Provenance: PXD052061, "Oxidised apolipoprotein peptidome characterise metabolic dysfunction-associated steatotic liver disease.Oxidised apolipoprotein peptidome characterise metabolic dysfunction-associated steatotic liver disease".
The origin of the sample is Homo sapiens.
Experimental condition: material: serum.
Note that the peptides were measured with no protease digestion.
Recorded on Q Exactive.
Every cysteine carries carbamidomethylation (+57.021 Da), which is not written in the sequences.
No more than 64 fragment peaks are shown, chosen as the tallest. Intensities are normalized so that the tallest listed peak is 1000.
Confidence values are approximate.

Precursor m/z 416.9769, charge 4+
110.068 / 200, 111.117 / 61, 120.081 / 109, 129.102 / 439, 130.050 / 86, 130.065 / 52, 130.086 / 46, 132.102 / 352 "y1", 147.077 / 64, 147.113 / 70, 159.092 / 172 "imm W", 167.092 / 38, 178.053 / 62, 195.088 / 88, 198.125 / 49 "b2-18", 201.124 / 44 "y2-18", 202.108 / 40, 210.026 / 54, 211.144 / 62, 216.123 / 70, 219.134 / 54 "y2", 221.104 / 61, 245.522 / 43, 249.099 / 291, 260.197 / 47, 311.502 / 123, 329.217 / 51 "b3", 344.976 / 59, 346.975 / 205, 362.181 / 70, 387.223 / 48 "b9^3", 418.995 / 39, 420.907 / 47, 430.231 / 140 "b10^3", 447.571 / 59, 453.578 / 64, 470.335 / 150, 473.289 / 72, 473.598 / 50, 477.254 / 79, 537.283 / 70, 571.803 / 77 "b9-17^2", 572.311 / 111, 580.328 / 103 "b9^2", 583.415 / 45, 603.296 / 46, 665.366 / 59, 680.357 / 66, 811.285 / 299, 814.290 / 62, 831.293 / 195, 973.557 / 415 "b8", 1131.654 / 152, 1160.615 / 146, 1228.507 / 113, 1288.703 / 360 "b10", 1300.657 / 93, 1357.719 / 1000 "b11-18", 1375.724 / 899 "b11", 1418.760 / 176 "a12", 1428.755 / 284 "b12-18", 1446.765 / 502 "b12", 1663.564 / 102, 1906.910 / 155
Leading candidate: SKITHRIHWESASL
Confidence in the match: 98%
Could also be: none
Modified residues: none | Elemental formula: C74H117N23O21 | Theoretical neutral mass: 1663.8794 Da | Matched intensity: 50% | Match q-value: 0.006 | Protein match: Complement C3 (C3, P01024) | Position in protein: 1305-1318 | Protein's organism: Homo sapiens | Precursor neutral mass: 1663.878 Da | Stretches of unproven order: S1-I3, T4-H8